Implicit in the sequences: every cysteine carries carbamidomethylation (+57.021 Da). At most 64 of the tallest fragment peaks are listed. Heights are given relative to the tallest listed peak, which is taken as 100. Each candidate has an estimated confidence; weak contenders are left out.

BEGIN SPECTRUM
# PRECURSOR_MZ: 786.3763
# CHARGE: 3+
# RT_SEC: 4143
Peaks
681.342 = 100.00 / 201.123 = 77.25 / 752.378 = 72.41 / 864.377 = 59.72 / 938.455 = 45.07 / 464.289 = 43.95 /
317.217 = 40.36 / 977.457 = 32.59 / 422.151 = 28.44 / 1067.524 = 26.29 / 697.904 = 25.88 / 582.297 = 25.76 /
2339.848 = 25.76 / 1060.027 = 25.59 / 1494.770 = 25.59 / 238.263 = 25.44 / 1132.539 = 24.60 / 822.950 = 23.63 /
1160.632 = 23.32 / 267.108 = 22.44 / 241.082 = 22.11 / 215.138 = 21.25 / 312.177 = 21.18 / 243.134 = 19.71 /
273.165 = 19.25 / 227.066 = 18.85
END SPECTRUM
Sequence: DLDNDKYIALEEWAGCFGIK (confidence 0.90)
PTMs: only the fixed ones; Monoisotopic mass: 2356.1045 Da; Backbone bonds with an ion: 7 of 19; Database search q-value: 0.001; Neutral mass: 2356.107 Da; Cleavage: one end was not made by the enzyme
Fragment annotation: [(317.22, "y3"), (464.29, "y4"), (681.34, "y6"), (752.38, "y7"), (938.46, "y8"), (864.38, "b7"), (977.46, "b8"), (201.12, "a2"), (215.14, "internal-LE-CO"), (243.13, "internal-LE"), (422.15, "internal-GCFG")]

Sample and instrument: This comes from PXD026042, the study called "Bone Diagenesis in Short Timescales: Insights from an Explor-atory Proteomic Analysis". The sample was sourced from Rattus rattus. Experimental condition: material: limb bone; extract: acid-insoluble guanidine hydrochloride extract. The sample was digested using trypsin. Instrument = Q Exactive HF.